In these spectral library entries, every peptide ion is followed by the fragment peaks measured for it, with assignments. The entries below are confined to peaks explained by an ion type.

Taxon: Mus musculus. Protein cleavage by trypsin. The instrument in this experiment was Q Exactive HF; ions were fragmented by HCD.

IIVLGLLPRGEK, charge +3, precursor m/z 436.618
mz = 129.102 abundance = 40 assignment = y1-18, mz = 130.086 abundance = 35 assignment = y1-17, mz = 147.113 abundance = 61 assignment = y1, mz = 199.180 abundance = 100 assignment = a2,
mz = 227.175 abundance = 46 assignment = b2, mz = 270.181 abundance = 18 assignment = VLG internal, mz = 284.197 abundance = 19 assignment = LGL internal, mz = 326.243 abundance = 7 assignment = b3,
mz = 350.210 abundance = 9 assignment = y6^2+, mz = 491.805 abundance = 38 assignment = y9^2+, mz = 541.339 abundance = 15 assignment = y10^2+, mz = 586.330 abundance = 72 assignment = y5,
mz = 699.413 abundance = 33 assignment = y6, mz = 812.502 abundance = 11 assignment = y7, mz = 869.518 abundance = 97 assignment = y8, mz = 982.602 abundance = 25 assignment = y9
Chance of being right: 99%

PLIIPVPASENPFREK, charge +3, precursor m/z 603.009
mz = 102.055 abundance = 5 assignment = imm. E, mz = 120.081 abundance = 13 assignment = imm. F, mz = 129.102 abundance = 13 assignment = y1-18, mz = 130.086 abundance = 8 assignment = y1-17,
mz = 141.102 abundance = 5 assignment = PA-28 internal, mz = 147.113 abundance = 14 assignment = y1, mz = 169.098 abundance = 6 assignment = PA internal, mz = 169.134 abundance = 33 assignment = PV-28 internal,
mz = 183.149 abundance = 55 assignment = a2, mz = 197.129 abundance = 21 assignment = PV internal, mz = 199.181 abundance = 17 assignment = LI-28 internal, mz = 211.144 abundance = 83 assignment = b2,
mz = 212.102 abundance = 10 assignment = NP internal, mz = 227.176 abundance = 13 assignment = LI internal, mz = 294.181 abundance = 6 assignment = PVP internal, mz = 324.228 abundance = 52 assignment = b3,
mz = 385.172 abundance = 4 assignment = PASE internal, mz = 409.317 abundance = 9 assignment = a4, mz = 437.312 abundance = 15 assignment = b4, mz = 534.368 abundance = 4 assignment = b5,
mz = 578.790 abundance = 6 assignment = y10-18^2+, mz = 579.286 abundance = 11 assignment = y10-17^2+, mz = 587.796 abundance = 100 assignment = y10^2+, mz = 633.436 abundance = 8 assignment = b6,
mz = 637.330 abundance = 8 assignment = y11^2+, mz = 676.378 abundance = 21 assignment = y5, mz = 685.855 abundance = 25 assignment = y12^2+, mz = 742.397 abundance = 8 assignment = y13^2+,
mz = 742.897 abundance = 9 assignment = y13^2+ isotope, mz = 790.418 abundance = 11 assignment = y6, mz = 919.461 abundance = 5 assignment = y7, mz = 1006.493 abundance = 12 assignment = y8,
mz = 1077.528 abundance = 9 assignment = y9, mz = 1157.548 abundance = 5 assignment = y10-17, mz = 1174.584 abundance = 50 assignment = y10, mz = 1370.699 abundance = 10 assignment = y12
Chance of being right: 99%

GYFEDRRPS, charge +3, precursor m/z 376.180
mz = 102.055 abundance = 24 assignment = imm. E, mz = 120.081 abundance = 23 assignment = imm. F, mz = 136.076 abundance = 100 assignment = imm. Y, mz = 193.097 abundance = 48 assignment = a2,
mz = 203.102 abundance = 3 assignment = y2, mz = 245.077 abundance = 11 assignment = ED internal, mz = 258.156 abundance = 15 assignment = y4^2+, mz = 315.669 abundance = 13 assignment = y5^2+,
mz = 380.190 abundance = 5 assignment = y6^2+, mz = 445.215 abundance = 5 assignment = y7-17^2+, mz = 453.725 abundance = 62 assignment = y7^2+, mz = 613.307 abundance = 5 assignment = y5-17,
mz = 742.346 abundance = 4 assignment = y6-17
Chance of being right: 99%

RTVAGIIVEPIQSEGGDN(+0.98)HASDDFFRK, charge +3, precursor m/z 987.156
mz = 129.102 abundance = 10 assignment = y1-18, mz = 147.113 abundance = 13 assignment = y1, mz = 234.144 abundance = 9 assignment = b5-18^2+, mz = 339.202 abundance = 18 assignment = PIQ internal,
mz = 347.229 abundance = 10 assignment = b7-18^2+, mz = 561.769 abundance = 100 assignment = y9^2+, mz = 597.346 abundance = 20 assignment = y4, mz = 610.277 abundance = 10 assignment = y10-18^2+,
mz = 619.284 abundance = 34 assignment = y10^2+, mz = 711.454 abundance = 19 assignment = b7, mz = 712.376 abundance = 13 assignment = y5, mz = 733.819 abundance = 13 assignment = y13^2+,
mz = 810.517 abundance = 18 assignment = b8, mz = 841.849 abundance = 9 assignment = y15^2+, mz = 897.381 abundance = 10 assignment = y16-17^2+, mz = 914.441 abundance = 21 assignment = y7,
mz = 939.564 abundance = 58 assignment = b9, mz = 981.158 abundance = 56 assignment = precursor-18^3+, mz = 985.479 abundance = 25 assignment = y8, mz = 1002.448 abundance = 8 assignment = y18-17^2+,
mz = 1010.944 abundance = 9 assignment = y18^2+, mz = 1011.448 abundance = 18 assignment = y18^2+ isotope, mz = 1122.525 abundance = 18 assignment = y9, mz = 1124.530 abundance = 8 assignment = b22^2+,
mz = 1149.694 abundance = 13 assignment = b11, mz = 1182.044 abundance = 9 assignment = b23^2+, mz = 1277.743 abundance = 11 assignment = b12, mz = 1466.602 abundance = 11 assignment = y13,
mz = 1493.830 abundance = 9 assignment = b14, mz = 1722.888 abundance = 14 assignment = b17, mz = 1837.949 abundance = 19 assignment = b18
Chance of being right: 99%